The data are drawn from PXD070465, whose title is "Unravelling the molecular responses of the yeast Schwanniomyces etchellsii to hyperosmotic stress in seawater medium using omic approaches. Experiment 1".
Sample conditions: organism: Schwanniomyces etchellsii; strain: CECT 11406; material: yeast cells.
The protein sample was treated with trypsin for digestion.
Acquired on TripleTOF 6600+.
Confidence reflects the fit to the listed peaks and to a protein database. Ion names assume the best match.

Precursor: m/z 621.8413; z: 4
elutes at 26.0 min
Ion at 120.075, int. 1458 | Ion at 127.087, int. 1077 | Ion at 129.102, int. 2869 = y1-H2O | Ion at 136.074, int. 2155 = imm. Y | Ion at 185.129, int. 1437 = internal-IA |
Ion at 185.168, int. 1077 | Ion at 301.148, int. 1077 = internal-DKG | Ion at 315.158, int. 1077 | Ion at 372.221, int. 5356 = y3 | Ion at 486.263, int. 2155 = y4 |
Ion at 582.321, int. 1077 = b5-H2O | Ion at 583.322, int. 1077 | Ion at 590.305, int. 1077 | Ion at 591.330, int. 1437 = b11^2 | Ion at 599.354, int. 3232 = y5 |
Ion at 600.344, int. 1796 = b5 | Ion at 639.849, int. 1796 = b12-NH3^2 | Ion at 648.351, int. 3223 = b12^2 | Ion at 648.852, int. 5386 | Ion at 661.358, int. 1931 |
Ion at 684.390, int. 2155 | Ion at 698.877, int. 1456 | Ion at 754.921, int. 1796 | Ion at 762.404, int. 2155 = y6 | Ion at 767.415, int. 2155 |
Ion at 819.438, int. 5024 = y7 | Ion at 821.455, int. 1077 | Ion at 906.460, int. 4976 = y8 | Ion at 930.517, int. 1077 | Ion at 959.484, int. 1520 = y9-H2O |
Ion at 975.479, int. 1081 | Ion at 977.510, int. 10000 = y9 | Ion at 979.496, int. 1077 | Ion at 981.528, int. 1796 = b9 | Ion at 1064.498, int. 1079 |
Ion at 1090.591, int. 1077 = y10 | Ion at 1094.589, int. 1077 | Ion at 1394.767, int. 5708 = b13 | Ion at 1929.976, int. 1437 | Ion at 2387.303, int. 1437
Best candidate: LKDDKGNPLLSNVIASGYLNPQK
P(correct): 99%
Also possible: n/a
Chemical formula: C110H182N30O35
Mass error: -0.9 ppm
Explained intensity: 66%
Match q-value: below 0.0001
Residues the ladder does not order: L1-K5, G6-L9, L10-S11, P21-K23